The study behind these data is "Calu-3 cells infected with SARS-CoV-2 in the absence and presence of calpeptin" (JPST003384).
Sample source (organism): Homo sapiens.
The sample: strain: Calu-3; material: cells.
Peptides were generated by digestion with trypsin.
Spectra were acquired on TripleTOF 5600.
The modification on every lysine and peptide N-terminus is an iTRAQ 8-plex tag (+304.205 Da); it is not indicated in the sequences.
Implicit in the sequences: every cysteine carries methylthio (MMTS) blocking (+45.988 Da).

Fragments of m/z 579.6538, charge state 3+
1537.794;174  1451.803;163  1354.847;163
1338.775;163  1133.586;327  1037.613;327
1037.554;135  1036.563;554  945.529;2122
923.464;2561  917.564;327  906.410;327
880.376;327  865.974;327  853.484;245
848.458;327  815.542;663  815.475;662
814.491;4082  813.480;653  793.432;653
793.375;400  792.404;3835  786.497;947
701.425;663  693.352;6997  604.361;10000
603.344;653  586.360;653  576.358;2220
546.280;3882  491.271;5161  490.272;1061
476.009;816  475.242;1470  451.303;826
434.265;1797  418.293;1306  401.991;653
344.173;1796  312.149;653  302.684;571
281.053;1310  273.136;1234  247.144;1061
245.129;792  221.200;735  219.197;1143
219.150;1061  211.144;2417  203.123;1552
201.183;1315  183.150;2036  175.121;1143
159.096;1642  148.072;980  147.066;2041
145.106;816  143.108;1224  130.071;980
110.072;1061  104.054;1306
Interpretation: EGLPLMVFANWR (very high, 99%)
Mods: only the fixed ones
Monoisotopic mass: 1735.9387 Da
Mass error: +0.5 ppm
Backbone bonds with an ion: 9 of 11
Identified fragments:
ion	m/z
y1	175.12
y3	475.24
y4	546.28
y5	693.35
y6	792.40
y7	923.46
y9	1133.59
b2	491.27
b3	604.36
b4	701.43
b5	814.49
b6	945.53
y2-NH3	344.17
b3-H2O	586.36
a3	576.36
int(LP-CO)	183.15
int(LP)	211.14
int(VF-CO)	219.15
int(VF)	247.14
imm M	104.05